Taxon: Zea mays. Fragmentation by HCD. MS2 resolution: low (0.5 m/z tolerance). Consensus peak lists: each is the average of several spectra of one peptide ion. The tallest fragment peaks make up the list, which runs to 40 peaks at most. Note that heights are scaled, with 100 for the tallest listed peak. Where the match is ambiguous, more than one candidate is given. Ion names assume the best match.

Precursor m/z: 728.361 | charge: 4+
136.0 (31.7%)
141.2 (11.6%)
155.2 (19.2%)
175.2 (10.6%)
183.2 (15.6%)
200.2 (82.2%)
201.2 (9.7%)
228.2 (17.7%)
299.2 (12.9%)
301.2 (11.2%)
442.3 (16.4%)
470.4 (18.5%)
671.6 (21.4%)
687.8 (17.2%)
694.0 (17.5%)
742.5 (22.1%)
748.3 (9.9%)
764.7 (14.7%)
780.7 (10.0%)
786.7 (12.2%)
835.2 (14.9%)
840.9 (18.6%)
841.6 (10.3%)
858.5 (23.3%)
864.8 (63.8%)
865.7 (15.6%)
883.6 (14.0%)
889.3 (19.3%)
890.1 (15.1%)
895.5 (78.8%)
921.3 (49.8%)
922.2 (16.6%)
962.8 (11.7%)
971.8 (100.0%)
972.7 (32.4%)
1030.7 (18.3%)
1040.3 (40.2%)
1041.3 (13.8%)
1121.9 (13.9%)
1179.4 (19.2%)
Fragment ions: imm. Y 136.0, y1 175.2, a2 200.2, b2 228.2, y4 470.4, y13(2+) 671.6, y20(3+) 694.0, y21(3+) 748.3, y15(2+) 764.7, y22(3+) 786.7, y23(3+) or b23-H2O(3+) 840.9, y9 858.5, y17(2+) 864.8, y24(3+) 895.5, y18(2+) or b15(2+) 921.3, y19-H2O(2+) 962.8, y19(2+) 971.8, y20(2+) 1040.3, y21(2+) 1121.9, y22(2+) 1179.4
Sequences that fit: {"NIYYDYHTISLADRDVLGGGGC(+57.02)PVVR": 0.99}
Elemental formula: C128H196N36O40S